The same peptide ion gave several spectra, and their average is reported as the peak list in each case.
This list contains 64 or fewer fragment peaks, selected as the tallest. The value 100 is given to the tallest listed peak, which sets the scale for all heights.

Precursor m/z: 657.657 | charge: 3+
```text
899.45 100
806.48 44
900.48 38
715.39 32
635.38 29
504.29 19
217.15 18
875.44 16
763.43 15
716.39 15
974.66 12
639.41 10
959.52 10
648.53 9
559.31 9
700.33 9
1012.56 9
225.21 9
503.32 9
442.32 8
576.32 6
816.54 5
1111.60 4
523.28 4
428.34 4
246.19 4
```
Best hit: LMQMMPQVLPSPDAMGPK (prob. 90%)
Formula: C85H143N21O24S4 | Calculated monoisotopic mass: 1969.9498 Da | Protein's organism: Escherichia coli | Residues the ladder does not order: L1-M4, P6-Q7, P10-S11, P12-D13, A14-K18
Fragment ions: 899.45: y(9), 900.48: y(9) isotope, 715.39: y(7), 635.38: b(5), 504.29: b(4), 217.15: a(2), 716.39: y(7) isotope, 959.52: b(8), 1012.56: y(10), 503.32: y(5), 576.32: b(10)-H2O 2+, 1111.60: y(11)

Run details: Source species: Escherichia coli. Fragmentation mode: HCD. The fragment scans are low resolution (about ±0.5 m/z).